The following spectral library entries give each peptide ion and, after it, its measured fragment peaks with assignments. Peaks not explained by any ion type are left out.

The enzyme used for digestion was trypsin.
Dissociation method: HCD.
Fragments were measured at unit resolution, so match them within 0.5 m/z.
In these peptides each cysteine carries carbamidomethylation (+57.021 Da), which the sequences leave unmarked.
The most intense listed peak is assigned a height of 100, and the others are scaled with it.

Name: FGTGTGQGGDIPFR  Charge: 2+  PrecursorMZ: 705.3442
(532.29 | 100) <y4+>
(761.35 | 90) <y7+>
(946.48 | 63) <y9+>
(419.20 | 56) <y3+>
(402.24 | 48) <y3-NH3+>
(947.52 | 35) <y9+ isotope>
(1104.61 | 33) <y11+>
(175.13 | 27) <y1+>
(533.44 | 23) <y4+ isotope>
(1047.50 | 22) <y10+>
(889.41 | 19) <y8+>
(205.12 | 18) <b2+>
(177.15 | 17) <a2+>
(306.15 | 16) <b3+>
(446.11 | 13) <b5-H2O+>
(420.08 | 13) <y3+ isotope>
(436.13 | 12) <a5+ or y8-H2O++>
(305.17 | 11) <y2-NH3+>
(631.21 | 9) <b7-H2O+>
Assignment confidence: 0.99